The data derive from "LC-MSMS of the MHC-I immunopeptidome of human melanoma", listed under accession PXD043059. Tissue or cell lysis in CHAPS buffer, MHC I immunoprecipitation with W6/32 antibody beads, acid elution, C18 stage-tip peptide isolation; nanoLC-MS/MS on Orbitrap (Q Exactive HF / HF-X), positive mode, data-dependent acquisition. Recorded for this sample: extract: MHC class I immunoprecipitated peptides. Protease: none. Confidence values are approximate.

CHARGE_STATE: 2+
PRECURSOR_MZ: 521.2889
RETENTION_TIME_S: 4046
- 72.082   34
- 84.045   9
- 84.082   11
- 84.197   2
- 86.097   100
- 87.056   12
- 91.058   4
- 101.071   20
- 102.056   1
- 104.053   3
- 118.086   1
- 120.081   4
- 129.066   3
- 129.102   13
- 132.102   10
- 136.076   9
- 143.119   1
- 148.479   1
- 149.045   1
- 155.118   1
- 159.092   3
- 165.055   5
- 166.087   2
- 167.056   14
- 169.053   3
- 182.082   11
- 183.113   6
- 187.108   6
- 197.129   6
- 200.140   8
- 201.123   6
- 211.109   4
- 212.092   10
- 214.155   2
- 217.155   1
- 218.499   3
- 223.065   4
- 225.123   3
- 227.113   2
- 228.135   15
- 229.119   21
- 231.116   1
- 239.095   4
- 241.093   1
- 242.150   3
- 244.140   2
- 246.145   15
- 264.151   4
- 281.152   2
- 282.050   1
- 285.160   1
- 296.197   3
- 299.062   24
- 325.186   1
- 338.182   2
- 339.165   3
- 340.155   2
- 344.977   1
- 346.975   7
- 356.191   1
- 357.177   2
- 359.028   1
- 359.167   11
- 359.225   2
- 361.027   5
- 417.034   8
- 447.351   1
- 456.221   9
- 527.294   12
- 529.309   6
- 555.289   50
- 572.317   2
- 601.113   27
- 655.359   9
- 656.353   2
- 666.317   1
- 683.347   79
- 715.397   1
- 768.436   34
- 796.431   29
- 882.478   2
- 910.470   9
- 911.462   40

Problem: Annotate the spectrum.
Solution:
  132.102 y1
  246.145 y2
  359.225 y3
  244.140 b2
  359.167 b3
  456.221 b4
  555.289 b5
  683.347 b6
  796.431 b7
  910.470 b8
  228.135 y2-H2O
  229.119 y2-NH3
  227.113 b2-NH3
  666.317 b6-NH3
  527.294 a5
  768.436 a7
  882.478 a8
  197.129 internal PV
  214.155 internal QL-CO
  242.150 internal QL
  325.186 internal PVQ
  356.191 internal QLN
  72.082 V immonium
  84.045 Q-NH3 immonium
  86.097 L/I immonium
  87.056 N immonium
  101.071 Q immonium

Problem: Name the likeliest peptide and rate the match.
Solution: {"SRDPVQLNL": "99%"}

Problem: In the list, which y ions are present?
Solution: y1, y2 and y3.

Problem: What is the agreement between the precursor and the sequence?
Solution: The mass error is +1.7 ppm, as the calculated m/z is 521.2880.

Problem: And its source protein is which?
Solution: Talin-1 (TLN1, Q9Y490), residues 206 to 214; the same sequence is also encoded elsewhere (other genes: 1).

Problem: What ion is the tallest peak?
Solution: Ion L/I immonium is the peak at m/z 86.097: the immonium ion of leucine or isoleucine.